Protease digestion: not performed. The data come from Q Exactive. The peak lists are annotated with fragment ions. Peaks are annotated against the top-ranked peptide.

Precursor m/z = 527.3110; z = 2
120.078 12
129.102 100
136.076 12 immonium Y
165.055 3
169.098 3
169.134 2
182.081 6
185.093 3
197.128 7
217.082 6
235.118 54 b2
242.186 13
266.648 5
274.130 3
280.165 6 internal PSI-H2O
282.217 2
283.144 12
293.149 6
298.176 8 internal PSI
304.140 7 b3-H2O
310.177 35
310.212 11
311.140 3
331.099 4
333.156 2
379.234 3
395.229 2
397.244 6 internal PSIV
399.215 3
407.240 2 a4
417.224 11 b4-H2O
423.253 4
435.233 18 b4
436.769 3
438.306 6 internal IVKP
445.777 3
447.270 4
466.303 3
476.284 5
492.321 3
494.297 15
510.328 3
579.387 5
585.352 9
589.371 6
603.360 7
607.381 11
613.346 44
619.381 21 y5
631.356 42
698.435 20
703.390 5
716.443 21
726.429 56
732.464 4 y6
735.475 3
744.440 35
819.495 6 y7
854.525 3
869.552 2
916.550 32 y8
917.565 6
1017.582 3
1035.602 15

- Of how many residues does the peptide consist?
  It contains 9 residues.

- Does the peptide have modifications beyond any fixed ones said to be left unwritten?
  No.

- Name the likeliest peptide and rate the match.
  HPSIVKPYL (prob. 0.90); or KGVQFALKY (prob. 0.10)
Another sequence also explains some of the peaks.

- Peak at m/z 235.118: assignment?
  The ion b2 accounts for m/z 235.118: the first 2 residues (HP), charge 1+.

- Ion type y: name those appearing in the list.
  y5, y6, y7 and y8.